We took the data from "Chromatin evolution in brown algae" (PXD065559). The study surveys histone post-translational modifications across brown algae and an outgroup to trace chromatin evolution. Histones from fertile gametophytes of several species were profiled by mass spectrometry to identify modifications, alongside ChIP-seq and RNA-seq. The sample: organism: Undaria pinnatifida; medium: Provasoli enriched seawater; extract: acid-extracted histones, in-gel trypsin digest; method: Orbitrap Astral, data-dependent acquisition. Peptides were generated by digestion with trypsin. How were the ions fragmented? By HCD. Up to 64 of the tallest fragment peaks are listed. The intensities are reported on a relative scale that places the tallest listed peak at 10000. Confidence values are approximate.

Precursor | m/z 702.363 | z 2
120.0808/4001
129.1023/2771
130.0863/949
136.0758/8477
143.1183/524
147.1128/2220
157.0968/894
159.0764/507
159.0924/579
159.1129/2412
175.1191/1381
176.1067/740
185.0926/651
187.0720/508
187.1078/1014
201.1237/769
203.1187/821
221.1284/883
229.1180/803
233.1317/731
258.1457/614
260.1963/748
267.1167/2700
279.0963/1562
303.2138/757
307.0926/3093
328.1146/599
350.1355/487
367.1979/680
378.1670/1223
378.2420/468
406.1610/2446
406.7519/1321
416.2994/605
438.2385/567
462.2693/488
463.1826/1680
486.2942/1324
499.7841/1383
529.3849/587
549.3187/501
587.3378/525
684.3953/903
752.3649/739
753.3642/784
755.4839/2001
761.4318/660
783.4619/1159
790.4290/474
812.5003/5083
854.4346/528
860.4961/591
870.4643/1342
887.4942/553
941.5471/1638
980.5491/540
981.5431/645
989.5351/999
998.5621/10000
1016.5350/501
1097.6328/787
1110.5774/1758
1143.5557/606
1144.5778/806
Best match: [Formyl]-DYVGEGPEILRK
Confidence: 90%
Alternative assignments: none
Modified residues: formylation on the N-terminus
Formula: C62H98N16O21
Monoisotopic mass: 1402.7092 Da
Bond coverage: 9 of 11
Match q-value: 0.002
Protein: Ribulose bisphosphate carboxylase large chain (rbcL, A0A6B7IIP2)
Order not fixed by the main ion series: D1-Y2, P7-E8
Peak annotations: y1 (147.1128), y2 (303.2138), y3 (416.2994), y4 (529.3849), y6 (755.4839), y6 2+ (378.2420), y7 (812.5003), y7 2+ (406.7519), y8 (941.5471), y9 (998.5621), y9 2+ (499.7841), y10 (1097.6328), y10 2+ (549.3187), b2 (307.0926), b3 (406.1610), b4 (463.1826), y1-H2O (129.1023), y1-NH3 (130.0863), y8-H2O 2+ (462.2693), y9-H2O (980.5491), y9-NH3 (981.5431), a2 (279.0963), a3 (378.1670), int VG (157.0968), int GE-CO (159.0764), int GE (187.0720), immonium Y (136.0758)